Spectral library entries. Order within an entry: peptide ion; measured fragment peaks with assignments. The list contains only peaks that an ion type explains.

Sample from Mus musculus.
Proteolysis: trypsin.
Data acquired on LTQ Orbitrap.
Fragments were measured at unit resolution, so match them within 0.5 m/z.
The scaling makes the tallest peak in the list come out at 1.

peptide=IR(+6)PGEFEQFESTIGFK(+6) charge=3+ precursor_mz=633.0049
555.79, 1.00 [b9 2+]
620.24, 0.91 [b10 2+]
811.54, 0.87 [y14 2+]
787.18, 0.69 [y7]
482.39, 0.65 [b8 2+]
658.27, 0.52 [y6]
934.25, 0.46 [y8]
872.75, 0.37 [b15 2+]
835.22, 0.36 [b7]
276.32, 0.35 [b2]
799.24, 0.29 [b14 2+]
771.07, 0.26 [b13 2+]
467.92, 0.24 [y8 2+]
963.48, 0.22 [b8]
688.26, 0.20 [b6-H2O]
357.37, 0.20 [y3]
418.17, 0.17 [b7 2+]
531.82, 0.15 [y9 2+]
611.26, 0.13 [b10-H2O 2+]
1062.47, 0.12 [y9]
705.49, 0.12 [b12-H2O 2+]
300.16, 0.11 [y2]
659.32, 0.10 [y6 iso1]
836.37, 0.10 [b7 iso1]
470.42, 0.08 [y4]
559.28, 0.07 [b5]
788.17, 0.07 [y7 iso1]
935.30, 0.06 [y8 iso1]
571.36, 0.06 [y5]
817.31, 0.05 [b7-H2O]
769.28, 0.04 [y7-H2O]
964.35, 0.04 [b8 iso1]
Est. probability: 99%

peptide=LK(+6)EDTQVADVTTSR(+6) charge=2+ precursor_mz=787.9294
755.24, 1.00 [y7]
569.31, 0.85 [y5]
1327.51, 0.72 [y12]
854.35, 0.62 [y8]
1083.48, 0.59 [y10]
1006.39, 0.42 [b9]
684.29, 0.42 [y6]
731.43, 0.40 [y13 2+]
1198.38, 0.37 [y11]
778.98, 0.36 [p-H2O 2+]
470.24, 0.30 [y4]
982.38, 0.29 [y9]
820.30, 0.26 [b7]
1328.56, 0.21 [y12 iso1]
492.24, 0.18 [b4]
756.37, 0.17 [y7 iso1]
1105.41, 0.17 [b10]
721.22, 0.14 [b6]
1084.41, 0.14 [y10 iso1]
855.40, 0.11 [y8 iso1]
891.45, 0.11 [b8]
965.41, 0.11 [y9-NH3]
1007.39, 0.11 [b9 iso1]
1199.53, 0.11 [y11 iso1]
570.36, 0.10 [y5 iso1]
377.26, 0.09 [b3]
802.33, 0.08 [b7-H2O]
988.39, 0.08 [b9-H2O]
1206.53, 0.07 [b11]
983.44, 0.07 [y9 iso1]
722.40, 0.07 [b6 iso1]
964.38, 0.06 [y9-H2O]
593.16, 0.05 [b5]
1106.48, 0.05 [b10 iso1]
1180.56, 0.05 [y11-H2O]
685.36, 0.05 [y6 iso1]
821.38, 0.05 [b7 iso1]
1087.39, 0.04 [b10-H2O]
892.51, 0.03 [b8 iso1]
Est. probability: 99%

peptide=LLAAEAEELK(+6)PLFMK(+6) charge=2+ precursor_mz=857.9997
641.25, 1.00 [y5]
745.00, 0.69 [y13 2+]
775.35, 0.57 [y6]
1017.40, 0.43 [y8]
1217.42, 0.36 [y10]
888.40, 0.32 [y7]
1146.42, 0.27 [y9]
709.46, 0.25 [y12 2+]
1218.43, 0.24 [y10 iso1]
827.24, 0.19 [b8]
698.16, 0.18 [b7]
1346.58, 0.17 [y11]
801.45, 0.16 [y14 2+]
674.06, 0.15 [y11 2+]
1018.29, 0.12 [y8 iso1]
1147.41, 0.12 [y9 iso1]
889.39, 0.12 [y7 iso1]
431.19, 0.11 [y3]
848.87, 0.11 [p-H2O 2+]
1000.38, 0.09 [y8-NH3]
551.20, 0.09 [b6-H2O]
1347.71, 0.09 [y11 iso1]
670.19, 0.08 [a7]
776.54, 0.06 [y6 iso1]
569.14, 0.06 [b6]
623.15, 0.06 [y5-H2O]
1128.47, 0.06 [y9-H2O]
1432.59, 0.06 [b13 iso1]
480.23, 0.06 [b5-H2O]
1431.70, 0.05 [b13]
1129.27, 0.03 [y9-H2O iso1]
Est. probability: 99%

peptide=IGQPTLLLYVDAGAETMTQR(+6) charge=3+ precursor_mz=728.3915
836.36, 1.00 [b8]
642.33, 0.52 [y5]
410.29, 0.51 [y3]
970.61, 0.44 [y9]
541.45, 0.41 [y4]
899.62, 0.38 [y8]
299.29, 0.28 [b3]
643.03, 0.25 [b12 2+]
938.05, 0.24 [b18 2+]
309.25, 0.22 [y2]
842.30, 0.21 [y7]
1026.68, 0.18 [y19-H2O 2+]
Est. probability: 99%

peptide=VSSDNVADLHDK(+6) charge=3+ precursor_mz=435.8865
603.89, 1.00 [y11 2+]
560.15, 0.79 [y10 2+]
577.48, 0.17 [b11 2+]
595.05, 0.12 [y11-H2O 2+]
187.12, 0.09 [b2]
633.25, 0.07 [y5]
704.37, 0.07 [y6]
602.37, 0.07 [b6]
634.34, 0.03 [y5 iso1]
459.17, 0.03 [y8 2+]
516.94, 0.03 [y9 2+]
259.82, 0.02 [y4 2+]
705.33, 0.02 [y6 iso1]
Est. probability: 99%

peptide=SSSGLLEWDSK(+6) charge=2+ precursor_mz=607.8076
783.22, 1.00 [y6]
670.23, 0.68 [y5]
511.78, 0.67 [y9-H2O 2+]
598.78, 0.48 [p-H2O 2+]
541.17, 0.44 [y4]
1040.29, 0.26 [y9]
520.67, 0.21 [y9 2+]
953.42, 0.17 [y8]
545.09, 0.15 [b6]
674.18, 0.13 [b7]
656.10, 0.13 [b7-H2O]
414.13, 0.13 [b5-H2O]
975.30, 0.12 [b9]
860.18, 0.11 [b8]
240.19, 0.10 [y2]
896.41, 0.10 [y7]
432.10, 0.08 [b5]
1062.32, 0.05 [b10]
784.19, 0.04 [y6 iso1]
842.30, 0.03 [b8-H2O]
976.35, 0.02 [b9 iso1]
Est. probability: 99%